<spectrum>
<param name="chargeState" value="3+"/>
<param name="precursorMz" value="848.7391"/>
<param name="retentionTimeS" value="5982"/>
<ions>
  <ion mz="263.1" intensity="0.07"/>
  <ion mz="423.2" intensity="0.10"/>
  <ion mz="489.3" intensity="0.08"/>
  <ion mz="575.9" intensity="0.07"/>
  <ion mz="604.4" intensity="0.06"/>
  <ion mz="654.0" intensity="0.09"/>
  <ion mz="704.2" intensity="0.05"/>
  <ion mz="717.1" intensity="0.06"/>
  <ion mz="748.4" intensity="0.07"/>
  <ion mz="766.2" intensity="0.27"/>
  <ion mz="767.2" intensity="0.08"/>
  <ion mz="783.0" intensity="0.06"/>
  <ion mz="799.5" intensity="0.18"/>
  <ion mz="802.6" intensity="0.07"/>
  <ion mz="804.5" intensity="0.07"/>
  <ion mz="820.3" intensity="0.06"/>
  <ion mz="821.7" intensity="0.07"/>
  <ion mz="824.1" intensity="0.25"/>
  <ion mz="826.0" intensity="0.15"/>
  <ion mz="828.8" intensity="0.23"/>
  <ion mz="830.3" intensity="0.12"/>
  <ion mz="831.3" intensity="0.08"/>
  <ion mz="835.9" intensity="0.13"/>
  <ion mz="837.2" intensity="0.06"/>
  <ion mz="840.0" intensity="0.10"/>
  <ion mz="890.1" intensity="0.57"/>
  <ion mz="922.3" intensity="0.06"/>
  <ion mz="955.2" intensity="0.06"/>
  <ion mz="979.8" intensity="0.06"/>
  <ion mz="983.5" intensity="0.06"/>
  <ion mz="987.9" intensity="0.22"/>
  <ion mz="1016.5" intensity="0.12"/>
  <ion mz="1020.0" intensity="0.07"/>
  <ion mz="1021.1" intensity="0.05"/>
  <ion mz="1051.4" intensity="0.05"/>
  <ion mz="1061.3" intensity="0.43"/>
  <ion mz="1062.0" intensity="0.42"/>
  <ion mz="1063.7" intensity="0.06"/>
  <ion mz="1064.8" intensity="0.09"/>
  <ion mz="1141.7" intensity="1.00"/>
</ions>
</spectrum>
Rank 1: (+229.16)-EEVS(+79.97)PEAVGVTSQRPVFC(+57.02)PF
Probability: 0.90
Runners-up: -
Theoretical neutral mass: 2543.1970 Da; Error: -0.6 ppm; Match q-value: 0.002; From protein: Transcription intermediary factor 1-alpha (TRIM24, O15164); Measured neutral mass: 2543.195 Da; Specificity: one end was not made by the enzyme; Residues whose order the peaks leave open: E1-E6, V8-V10, T11-Q13, P15-V16, P19-F20
Explained peaks: 263.1 -> y2 | 423.2 -> y3 | 654.0 -> b10(2+) | 766.2 -> y6 | 767.2 -> y6 iso1 | 783.0 -> y14(2+) | 890.1 -> b14(2+) | 922.3 -> y7 | 987.9 -> b16(2+) | 1020.0 -> y18-H2O(2+) | 1051.4 -> b7 | 1061.3 -> b17(2+) | 1141.7 -> b18(2+)

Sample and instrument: The biological source of the sample is Homo sapiens. Conditions of this sample: strain: HEK293T; material: cells; extract: phosphopeptide enrichment (Fe-NTA); fraction: 5. enzyme=trypsin. Instrument: Orbitrap Fusion Lumos (fragmentation by CID). Expect fragment mass errors of up to 0.5 m/z.